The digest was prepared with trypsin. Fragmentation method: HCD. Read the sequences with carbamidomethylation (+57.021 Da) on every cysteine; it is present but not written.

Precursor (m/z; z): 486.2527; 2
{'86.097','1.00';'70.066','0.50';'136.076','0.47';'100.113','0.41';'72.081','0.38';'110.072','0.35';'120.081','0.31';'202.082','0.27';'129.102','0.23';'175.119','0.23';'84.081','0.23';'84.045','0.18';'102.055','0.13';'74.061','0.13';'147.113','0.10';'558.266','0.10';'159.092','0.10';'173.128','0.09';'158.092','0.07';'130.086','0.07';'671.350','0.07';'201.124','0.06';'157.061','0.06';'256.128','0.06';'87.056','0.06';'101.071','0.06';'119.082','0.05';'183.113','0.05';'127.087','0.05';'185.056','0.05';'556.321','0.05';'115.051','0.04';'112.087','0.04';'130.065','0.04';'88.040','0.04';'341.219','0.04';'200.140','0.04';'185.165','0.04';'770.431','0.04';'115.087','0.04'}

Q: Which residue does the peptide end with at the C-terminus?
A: R, that is, arginine.

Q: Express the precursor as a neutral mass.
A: 970.491 Da [(m/z − 1.00728) × 2].

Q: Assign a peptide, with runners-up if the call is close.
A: SNVLYGYR
Confidence: 98%

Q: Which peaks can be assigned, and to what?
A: 86.097 immonium L/I; 136.076 immonium Y; 72.081 immonium V; 202.082 b2; 175.119 y1; 558.266 y4; 158.092 y1-NH3; 671.350 y5; 87.056 immonium N; 185.056 b2-NH3; 112.087 immonium R-NH3

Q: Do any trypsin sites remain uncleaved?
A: Zero missed sites.

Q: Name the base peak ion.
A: m/z: 86.097 | Ion: immonium L/I | Description: the immonium ion of leucine or isoleucine